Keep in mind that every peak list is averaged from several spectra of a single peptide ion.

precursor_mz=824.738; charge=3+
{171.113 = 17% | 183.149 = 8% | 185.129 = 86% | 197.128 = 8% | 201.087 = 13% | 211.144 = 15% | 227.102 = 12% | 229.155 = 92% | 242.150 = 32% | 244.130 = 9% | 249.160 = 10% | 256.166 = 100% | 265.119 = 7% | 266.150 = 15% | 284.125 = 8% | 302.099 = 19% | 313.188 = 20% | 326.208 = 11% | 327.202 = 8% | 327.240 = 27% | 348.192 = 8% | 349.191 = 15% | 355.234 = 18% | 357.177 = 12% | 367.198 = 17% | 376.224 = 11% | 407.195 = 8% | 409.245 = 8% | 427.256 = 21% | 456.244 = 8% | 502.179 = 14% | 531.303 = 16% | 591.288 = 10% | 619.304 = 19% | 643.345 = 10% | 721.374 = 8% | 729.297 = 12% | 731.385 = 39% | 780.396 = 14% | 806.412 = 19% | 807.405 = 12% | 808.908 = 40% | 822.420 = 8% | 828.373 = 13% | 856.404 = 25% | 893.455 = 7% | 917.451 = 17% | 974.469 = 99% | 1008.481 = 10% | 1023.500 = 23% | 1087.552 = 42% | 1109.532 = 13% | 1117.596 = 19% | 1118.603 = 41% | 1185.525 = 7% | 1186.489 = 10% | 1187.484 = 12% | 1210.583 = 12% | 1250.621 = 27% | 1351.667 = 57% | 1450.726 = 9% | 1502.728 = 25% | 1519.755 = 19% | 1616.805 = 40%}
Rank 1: VGAEVYVSAN[+0.9840]GTLTTDATSEGTVTK
Estimated confidence: 90%
Close rivals: nothing close
Chemical formula: C104H170N26O43; Backbone bonds with an ion: 9 of 24; Order not fixed by the main ion series: V1-E4, V7-L13, S19-K25
Assigned peaks:
{171.113 = 17% unknown | 183.149 = 8% unknown | 185.129 = 86% unknown | 197.128 = 8% unknown | 201.087 = 13% unknown | 211.144 = 15% unknown | 227.102 = 12% unknown | 229.155 = 92% unknown | 242.150 = 32% unknown | 244.130 = 9% unknown | 249.160 = 10% unknown | 256.166 = 100% unknown | 265.119 = 7% unknown | 266.150 = 15% unknown | 284.125 = 8% unknown | 302.099 = 19% unknown | 313.188 = 20% unknown | 326.208 = 11% unknown | 327.202 = 8% unknown | 327.240 = 27% unknown | 348.192 = 8% unknown | 349.191 = 15% unknown | 355.234 = 18% unknown | 357.177 = 12% b4 | 367.198 = 17% unknown | 376.224 = 11% unknown | 407.195 = 8% unknown | 409.245 = 8% unknown | 427.256 = 21% unknown | 456.244 = 8% b5 | 502.179 = 14% unknown | 531.303 = 16% unknown | 591.288 = 10% unknown | 619.304 = 19% b6 | 643.345 = 10% unknown | 721.374 = 8% y7 | 729.297 = 12% unknown | 731.385 = 39% unknown | 780.396 = 14% unknown | 806.412 = 19% unknown | 807.405 = 12% unknown | 808.908 = 40% unknown | 822.420 = 8% y8 | 828.373 = 13% unknown | 856.404 = 25% unknown | 893.455 = 7% y9 | 917.451 = 17% unknown | 974.469 = 99% unknown | 1008.481 = 10% y10 | 1023.500 = 23% unknown | 1087.552 = 42% unknown | 1109.532 = 13% y11 | 1117.596 = 19% unknown | 1118.603 = 41% unknown | 1185.525 = 7% unknown | 1186.489 = 10% unknown | 1187.484 = 12% unknown | 1210.583 = 12% y12 | 1250.621 = 27% unknown | 1351.667 = 57% unknown | 1450.726 = 9% unknown | 1502.728 = 25% unknown | 1519.755 = 19% unknown | 1616.805 = 40% unknown}

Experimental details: The specimen is from Escherichia coli. These are HCD spectra.